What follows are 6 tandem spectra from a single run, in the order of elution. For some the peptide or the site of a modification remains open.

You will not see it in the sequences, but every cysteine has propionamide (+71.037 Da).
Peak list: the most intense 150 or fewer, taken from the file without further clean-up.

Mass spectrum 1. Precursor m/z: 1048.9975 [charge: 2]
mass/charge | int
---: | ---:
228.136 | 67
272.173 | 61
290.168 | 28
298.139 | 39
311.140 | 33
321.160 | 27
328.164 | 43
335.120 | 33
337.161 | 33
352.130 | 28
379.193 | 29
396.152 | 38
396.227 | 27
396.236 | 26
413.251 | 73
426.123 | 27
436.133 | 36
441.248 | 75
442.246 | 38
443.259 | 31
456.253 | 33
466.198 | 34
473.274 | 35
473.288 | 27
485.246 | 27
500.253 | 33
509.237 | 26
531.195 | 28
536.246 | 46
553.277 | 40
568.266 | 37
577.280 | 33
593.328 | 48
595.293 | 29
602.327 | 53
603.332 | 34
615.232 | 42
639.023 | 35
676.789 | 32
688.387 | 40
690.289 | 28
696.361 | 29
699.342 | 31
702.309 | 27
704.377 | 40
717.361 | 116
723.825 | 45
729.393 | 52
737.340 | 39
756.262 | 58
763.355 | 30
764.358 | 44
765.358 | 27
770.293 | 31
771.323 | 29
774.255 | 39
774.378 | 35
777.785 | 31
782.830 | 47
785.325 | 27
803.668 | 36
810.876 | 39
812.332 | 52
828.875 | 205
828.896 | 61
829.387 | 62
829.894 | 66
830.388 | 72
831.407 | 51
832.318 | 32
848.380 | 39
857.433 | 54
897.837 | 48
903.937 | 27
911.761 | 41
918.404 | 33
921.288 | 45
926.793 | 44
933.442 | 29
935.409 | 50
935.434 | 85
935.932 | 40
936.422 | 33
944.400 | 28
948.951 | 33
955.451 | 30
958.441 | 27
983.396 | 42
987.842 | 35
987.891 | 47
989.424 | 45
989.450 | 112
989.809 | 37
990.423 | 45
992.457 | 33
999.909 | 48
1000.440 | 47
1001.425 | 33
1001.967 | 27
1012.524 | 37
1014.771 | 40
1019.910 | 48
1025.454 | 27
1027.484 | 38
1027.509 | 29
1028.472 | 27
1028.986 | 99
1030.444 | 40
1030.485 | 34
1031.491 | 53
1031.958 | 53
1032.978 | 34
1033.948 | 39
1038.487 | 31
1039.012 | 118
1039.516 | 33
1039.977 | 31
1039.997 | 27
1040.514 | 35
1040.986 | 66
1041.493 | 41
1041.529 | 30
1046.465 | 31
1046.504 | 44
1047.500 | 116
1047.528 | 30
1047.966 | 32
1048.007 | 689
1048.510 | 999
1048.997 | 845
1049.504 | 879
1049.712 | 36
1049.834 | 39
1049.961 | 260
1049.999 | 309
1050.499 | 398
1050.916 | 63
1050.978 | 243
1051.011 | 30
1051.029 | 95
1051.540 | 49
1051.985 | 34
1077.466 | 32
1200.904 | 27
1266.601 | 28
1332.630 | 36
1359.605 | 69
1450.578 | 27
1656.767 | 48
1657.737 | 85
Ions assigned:
  1049.504 precursor++ 13C
  1048.997 precursor++
  828.875 y15++
  717.361 y6+
  935.434 y17++
  441.248 b4+
  413.251 a4+
  1359.605 y12+
  228.136 b2+
  602.327 y5+
  831.407 y7+
  1656.767 y15+
  935.932 y17++ 13C
  473.274 y4+
  603.332 y5+ 13C
  992.457 y18++
  456.253 y4-NH3+
  699.342 y6-H2O+
  1038.487 b10+
  1039.977 precursor-H2O++
  1266.601 b12+
Top hit: INNVPAEGENEVNN(+0.98)ELANR (85%) / INNVPAEGENEVN(+0.98)NELANR (5%)

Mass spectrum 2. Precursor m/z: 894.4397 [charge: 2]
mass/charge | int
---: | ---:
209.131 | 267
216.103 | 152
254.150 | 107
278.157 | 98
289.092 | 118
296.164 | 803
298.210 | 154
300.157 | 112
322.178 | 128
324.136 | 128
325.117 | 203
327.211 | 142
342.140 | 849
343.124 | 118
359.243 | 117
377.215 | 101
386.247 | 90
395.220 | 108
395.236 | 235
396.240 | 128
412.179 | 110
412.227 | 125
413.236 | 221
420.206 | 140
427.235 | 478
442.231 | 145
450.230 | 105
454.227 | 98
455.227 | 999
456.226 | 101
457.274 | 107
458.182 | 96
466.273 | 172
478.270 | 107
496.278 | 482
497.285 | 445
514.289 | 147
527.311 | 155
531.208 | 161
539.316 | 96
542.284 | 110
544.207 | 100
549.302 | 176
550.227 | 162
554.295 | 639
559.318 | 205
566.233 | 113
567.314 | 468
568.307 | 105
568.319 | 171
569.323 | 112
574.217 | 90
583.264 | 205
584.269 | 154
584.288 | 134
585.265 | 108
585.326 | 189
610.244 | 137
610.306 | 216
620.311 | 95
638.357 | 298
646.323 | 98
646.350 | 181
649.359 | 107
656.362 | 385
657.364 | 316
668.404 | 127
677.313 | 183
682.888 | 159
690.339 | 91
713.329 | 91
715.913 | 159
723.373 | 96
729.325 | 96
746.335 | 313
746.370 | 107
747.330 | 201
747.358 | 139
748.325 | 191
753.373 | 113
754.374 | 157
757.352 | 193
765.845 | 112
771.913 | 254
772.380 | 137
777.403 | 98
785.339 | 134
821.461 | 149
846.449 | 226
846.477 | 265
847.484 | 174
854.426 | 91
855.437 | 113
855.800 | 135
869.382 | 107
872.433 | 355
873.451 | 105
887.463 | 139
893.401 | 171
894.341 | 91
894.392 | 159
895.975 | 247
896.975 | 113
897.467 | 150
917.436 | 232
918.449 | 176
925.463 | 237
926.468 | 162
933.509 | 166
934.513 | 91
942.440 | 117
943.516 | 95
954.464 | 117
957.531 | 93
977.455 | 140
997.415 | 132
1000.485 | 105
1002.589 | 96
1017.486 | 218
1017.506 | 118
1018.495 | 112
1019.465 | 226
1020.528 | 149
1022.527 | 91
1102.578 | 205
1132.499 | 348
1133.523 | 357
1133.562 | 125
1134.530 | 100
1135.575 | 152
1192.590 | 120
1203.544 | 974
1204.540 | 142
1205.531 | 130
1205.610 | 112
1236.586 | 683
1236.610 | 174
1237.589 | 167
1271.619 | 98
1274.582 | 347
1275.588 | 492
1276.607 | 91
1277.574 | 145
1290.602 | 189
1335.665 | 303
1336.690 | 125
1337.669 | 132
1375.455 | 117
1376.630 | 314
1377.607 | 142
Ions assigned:
  1203.544 y10+
  296.164 b3-H2O+
  1275.588 y11+ 13C
  496.278 b5-H2O+
  567.314 b6-H2O+
  656.362 b7+
  872.433 b9+
  1132.499 y9+
  1274.582 y11+
  657.364 b7+ 13C
  746.335 y5+
  638.357 b7-H2O+
  209.131 b2-H2O+
  925.463 b10-H2O+
  395.236 b4-H2O+
  413.236 b4+
  1017.486 y8+
  583.264 y4+
  585.326 b6+
  568.319 b6-H2O+ 13C
  926.468 b10-H2O+ 13C
  584.269 y4+ 13C
  514.289 b5+
  1204.540 y10+ 13C
  420.206 y3+
  396.240 b4-H2O+ 13C
  566.233 y4-NH3+
  753.373 b8-H2O+
  569.323 b6-H2O+ 13C2
  1018.495 y8+ 13C
  1205.610 b12+
  854.426 b9-H2O+
Top hit: (+26.02)-LSSVTAADTAVYYCAR (90%)

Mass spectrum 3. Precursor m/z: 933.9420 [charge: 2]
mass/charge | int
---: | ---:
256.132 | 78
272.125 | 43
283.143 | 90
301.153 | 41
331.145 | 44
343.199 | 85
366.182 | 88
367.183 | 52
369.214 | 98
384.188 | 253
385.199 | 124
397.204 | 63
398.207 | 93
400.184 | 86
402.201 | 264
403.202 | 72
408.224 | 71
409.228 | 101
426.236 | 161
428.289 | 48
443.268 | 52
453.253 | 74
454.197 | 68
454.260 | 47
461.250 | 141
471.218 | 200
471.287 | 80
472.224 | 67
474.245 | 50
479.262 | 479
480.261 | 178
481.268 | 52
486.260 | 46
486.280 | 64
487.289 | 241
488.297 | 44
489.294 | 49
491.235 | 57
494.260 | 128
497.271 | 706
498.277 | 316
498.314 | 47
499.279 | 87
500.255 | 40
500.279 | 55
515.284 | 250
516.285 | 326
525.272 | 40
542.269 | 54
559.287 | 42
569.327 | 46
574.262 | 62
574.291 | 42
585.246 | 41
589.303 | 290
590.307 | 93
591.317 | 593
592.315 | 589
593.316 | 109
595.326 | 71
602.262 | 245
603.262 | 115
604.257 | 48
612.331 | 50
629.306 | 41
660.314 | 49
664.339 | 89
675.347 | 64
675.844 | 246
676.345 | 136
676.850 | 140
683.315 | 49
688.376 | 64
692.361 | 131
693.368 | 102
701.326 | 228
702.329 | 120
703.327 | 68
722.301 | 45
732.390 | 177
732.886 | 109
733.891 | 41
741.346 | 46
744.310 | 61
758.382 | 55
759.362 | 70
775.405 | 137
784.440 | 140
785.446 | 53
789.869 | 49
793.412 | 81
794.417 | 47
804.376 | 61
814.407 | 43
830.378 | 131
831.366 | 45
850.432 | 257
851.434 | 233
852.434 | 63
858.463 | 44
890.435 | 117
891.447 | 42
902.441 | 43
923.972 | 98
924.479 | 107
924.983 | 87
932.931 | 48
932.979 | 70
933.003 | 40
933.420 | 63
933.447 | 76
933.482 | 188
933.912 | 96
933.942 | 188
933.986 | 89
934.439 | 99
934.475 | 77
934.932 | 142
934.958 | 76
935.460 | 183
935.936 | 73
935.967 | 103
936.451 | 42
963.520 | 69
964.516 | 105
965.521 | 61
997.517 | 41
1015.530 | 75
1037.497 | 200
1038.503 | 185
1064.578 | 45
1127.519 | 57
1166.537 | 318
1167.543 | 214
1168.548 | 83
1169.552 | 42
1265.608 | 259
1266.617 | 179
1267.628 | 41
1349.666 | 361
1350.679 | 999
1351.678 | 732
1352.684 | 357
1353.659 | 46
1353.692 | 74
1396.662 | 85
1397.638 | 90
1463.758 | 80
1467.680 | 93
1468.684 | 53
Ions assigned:
  1166.537 y10+
  589.303 y5+
  402.201 int. SVQS
  1265.608 y11+
  602.262 b6+
  701.326 b7+
  1167.543 y10+ 13C
  471.218 b5+
  1037.497 y9+
  933.942 precursor++
  1038.503 y9+ 13C
  1266.617 y11+ 13C
  461.250 y4+
  775.405 y7+
  830.378 b8+
  702.329 b7+ 13C
  890.435 y8+
  603.262 b6+ 13C
  934.439 precursor++ 13C
  1467.680 y13+
  590.307 y5+ 13C
  400.184 b4+
  1396.662 y12+
  1168.548 y10+ 13C2
  403.202 int. SVQS 13C
  454.197 b5-NH3+
  703.327 b7+ 13C2
  472.224 b5+ 13C
  688.376 y6+
  574.262 a6+
  758.382 y7-NH3+
  1468.684 y13+ 13C
  683.315 b7-H2O+
  789.869 y14-NH3++
  331.145 int. QAM
  272.125 b3+
  1169.552 y10+ 13C3
  585.246 b6-NH3+
  1267.628 y11+ 13C2
Top hit: N(+0.98)GVQAMVEFDSVQSAQR (95%)

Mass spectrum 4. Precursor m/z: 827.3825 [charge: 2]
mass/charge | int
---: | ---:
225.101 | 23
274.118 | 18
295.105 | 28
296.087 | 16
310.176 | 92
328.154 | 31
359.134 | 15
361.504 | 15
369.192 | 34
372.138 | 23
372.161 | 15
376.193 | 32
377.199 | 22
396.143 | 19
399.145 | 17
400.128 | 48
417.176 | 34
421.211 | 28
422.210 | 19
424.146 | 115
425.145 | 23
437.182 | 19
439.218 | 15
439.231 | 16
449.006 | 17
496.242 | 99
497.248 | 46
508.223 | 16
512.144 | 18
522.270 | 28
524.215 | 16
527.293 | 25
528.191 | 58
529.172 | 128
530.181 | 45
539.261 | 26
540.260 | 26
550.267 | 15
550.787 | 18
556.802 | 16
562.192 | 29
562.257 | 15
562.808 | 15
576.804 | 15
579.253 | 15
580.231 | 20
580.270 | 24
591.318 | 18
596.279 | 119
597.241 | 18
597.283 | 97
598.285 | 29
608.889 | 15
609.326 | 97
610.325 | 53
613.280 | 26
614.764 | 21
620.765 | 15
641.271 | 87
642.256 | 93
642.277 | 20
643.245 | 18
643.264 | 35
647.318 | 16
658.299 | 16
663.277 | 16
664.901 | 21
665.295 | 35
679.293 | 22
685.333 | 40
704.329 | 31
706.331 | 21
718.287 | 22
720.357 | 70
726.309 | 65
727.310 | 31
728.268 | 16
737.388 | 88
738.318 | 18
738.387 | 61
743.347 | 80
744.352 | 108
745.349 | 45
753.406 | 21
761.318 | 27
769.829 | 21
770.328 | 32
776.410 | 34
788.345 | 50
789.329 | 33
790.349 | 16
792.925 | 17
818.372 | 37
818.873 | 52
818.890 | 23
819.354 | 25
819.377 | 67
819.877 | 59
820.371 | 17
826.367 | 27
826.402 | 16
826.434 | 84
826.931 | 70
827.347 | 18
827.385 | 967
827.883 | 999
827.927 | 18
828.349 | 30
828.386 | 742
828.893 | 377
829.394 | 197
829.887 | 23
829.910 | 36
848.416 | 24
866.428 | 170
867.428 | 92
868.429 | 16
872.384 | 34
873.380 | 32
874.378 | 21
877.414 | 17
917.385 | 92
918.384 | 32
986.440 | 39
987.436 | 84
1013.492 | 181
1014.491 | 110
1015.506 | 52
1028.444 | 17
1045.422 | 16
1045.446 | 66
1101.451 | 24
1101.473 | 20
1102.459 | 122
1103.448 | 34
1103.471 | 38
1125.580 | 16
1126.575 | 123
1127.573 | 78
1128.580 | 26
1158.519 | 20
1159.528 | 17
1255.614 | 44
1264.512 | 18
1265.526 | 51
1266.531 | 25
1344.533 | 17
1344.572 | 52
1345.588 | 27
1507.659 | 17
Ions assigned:
  827.883 precursor++ 13C
  827.385 precursor++
  828.386 precursor++ 13C2
  828.893 precursor++ 13C3
  1013.492 y8+
  866.428 y7+
  1126.575 y9+
  1014.491 y8+ 13C
  496.242 y4+
  609.326 y5+
  310.176 y2+
  867.428 y7+ 13C
  917.385 b7+
  737.388 y6+
  641.271 b5+
  1127.573 y9+ 13C
  720.357 y6-NH3+
  819.377 precursor-NH3++ 13C
  1045.446 b8+
  738.387 y6+ 13C
  819.877 precursor-NH3++ 13C2
  528.191 b4+
  610.325 y5+ 13C
  818.873 precursor-NH3++
  1344.572 b11+
  788.345 b6+
  400.128 b3-NH3+
  497.248 y4+ 13C
  818.372 precursor-H2O++
  369.192 y6++
  770.328 b6-H2O+
  918.384 b7+ 13C
  421.211 y3-H2O+
  613.280 a5+
  1128.580 y9+ 13C2
  848.416 y7-H2O+
  225.101 b2-H2O+
  706.331 y11++
  642.277 b5+ 13C
  1158.519 b9+
  591.318 y5-H2O+
  399.145 b3-H2O+
  1507.659 b12+
  1159.528 b9+ 13C
  868.429 y7+ 13C2
  439.218 y3+
Top hit: QNCE(-18.01)LFEQLGEYK (90%)

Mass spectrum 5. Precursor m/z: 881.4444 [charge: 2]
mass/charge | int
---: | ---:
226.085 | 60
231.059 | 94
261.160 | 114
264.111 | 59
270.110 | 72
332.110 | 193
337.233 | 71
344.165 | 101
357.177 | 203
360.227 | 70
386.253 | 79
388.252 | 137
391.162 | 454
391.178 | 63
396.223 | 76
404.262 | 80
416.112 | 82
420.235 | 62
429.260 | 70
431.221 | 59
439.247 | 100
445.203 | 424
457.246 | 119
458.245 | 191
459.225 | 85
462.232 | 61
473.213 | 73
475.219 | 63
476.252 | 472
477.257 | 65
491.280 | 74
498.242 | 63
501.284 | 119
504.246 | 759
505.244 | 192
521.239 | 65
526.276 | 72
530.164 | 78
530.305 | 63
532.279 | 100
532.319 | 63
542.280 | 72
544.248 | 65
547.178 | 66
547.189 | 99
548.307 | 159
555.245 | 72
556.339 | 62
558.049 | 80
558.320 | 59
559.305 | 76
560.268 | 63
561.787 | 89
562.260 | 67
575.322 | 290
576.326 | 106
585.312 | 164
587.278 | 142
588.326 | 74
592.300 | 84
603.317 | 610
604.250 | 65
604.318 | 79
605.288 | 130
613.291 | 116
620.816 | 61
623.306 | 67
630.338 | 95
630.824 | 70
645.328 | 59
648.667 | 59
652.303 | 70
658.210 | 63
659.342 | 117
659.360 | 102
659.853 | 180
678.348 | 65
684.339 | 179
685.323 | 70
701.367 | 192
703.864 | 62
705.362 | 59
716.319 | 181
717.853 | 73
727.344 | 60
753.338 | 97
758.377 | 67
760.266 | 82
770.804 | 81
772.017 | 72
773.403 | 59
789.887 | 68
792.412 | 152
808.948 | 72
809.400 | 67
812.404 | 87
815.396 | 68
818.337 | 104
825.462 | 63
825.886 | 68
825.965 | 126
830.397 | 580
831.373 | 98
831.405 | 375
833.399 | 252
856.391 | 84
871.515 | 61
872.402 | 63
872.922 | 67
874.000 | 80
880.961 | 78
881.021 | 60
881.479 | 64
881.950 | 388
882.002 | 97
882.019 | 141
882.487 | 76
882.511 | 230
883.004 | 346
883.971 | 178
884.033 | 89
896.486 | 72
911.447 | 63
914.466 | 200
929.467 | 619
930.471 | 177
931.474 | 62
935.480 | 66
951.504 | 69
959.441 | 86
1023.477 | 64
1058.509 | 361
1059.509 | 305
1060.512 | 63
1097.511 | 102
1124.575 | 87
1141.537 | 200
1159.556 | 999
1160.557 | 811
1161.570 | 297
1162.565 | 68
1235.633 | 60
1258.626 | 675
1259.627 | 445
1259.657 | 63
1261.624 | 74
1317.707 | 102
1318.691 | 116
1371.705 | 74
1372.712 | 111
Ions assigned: no ion series assigned
Top hit: no peptide assigned

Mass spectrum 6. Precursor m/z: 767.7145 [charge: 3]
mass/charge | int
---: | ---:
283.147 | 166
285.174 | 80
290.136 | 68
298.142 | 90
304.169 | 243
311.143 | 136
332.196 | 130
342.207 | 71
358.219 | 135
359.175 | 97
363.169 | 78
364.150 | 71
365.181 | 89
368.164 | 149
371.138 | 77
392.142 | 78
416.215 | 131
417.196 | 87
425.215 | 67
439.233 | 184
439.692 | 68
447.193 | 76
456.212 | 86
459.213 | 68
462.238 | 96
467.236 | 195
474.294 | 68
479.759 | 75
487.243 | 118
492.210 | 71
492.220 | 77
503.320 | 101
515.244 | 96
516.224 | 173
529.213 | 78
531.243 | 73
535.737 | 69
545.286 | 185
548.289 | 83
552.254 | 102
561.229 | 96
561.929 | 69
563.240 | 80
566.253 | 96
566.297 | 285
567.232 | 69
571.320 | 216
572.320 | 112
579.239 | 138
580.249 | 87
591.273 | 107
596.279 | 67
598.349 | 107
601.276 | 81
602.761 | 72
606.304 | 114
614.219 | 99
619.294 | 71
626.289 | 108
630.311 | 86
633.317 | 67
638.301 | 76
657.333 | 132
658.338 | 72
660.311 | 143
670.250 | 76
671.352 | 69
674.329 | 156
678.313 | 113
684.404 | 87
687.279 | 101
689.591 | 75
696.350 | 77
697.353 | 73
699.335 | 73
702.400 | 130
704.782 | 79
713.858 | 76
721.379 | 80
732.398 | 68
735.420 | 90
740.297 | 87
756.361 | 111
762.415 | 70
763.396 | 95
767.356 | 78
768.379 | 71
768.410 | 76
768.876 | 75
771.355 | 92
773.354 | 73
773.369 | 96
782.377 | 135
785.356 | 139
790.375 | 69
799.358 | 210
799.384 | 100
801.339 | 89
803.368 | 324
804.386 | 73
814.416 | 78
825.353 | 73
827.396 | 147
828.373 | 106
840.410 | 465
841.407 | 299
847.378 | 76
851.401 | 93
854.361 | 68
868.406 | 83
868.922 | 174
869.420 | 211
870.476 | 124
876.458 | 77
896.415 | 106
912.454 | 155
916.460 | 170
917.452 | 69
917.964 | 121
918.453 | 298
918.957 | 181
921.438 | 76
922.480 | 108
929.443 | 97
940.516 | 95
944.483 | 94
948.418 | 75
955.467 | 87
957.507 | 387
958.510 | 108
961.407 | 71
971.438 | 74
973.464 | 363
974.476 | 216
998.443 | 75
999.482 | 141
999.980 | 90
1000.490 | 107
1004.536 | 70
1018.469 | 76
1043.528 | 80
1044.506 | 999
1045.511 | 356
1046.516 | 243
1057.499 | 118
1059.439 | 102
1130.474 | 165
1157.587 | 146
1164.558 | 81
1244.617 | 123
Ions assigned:
  1044.506 y9+
  973.464 y8+
  1045.511 y9+ 13C
  803.368 y6+
  566.297 b5+
  304.169 b3+
  1046.516 y9+ 13C2
  467.236 b4+
  545.286 y4+
  439.233 a4+
  916.460 y7+
  674.329 y5+
  368.164 int. GFY
  1157.587 y10+
  999.482 y17++
  785.356 y6-H2O+
  782.377 b7+
  1244.617 y11+
  917.964 y16++
  487.243 y8++
  1057.499 b9+
  1000.490 y17++ 13C2
  929.443 b8+
  999.980 y17++ 13C
  955.467 y8-H2O+
  548.289 b5-H2O+
  868.406 y15++
  363.169 int. FQS
  364.150 int. N(+0.98)TF
  492.210 int. N(+0.98)TFQ
Top hit: VGFYVN(+0.98)TFQSIAGLEENFHK (90%)

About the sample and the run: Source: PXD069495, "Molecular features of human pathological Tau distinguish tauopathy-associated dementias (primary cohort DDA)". organism=Homo sapiens. The sample: material: cerebral cortex; clinical group: Alzheimer disease; extract: sarkosyl-insoluble fraction. Proteins were subjected to digestion with trypsin. MS used: timsTOF Pro.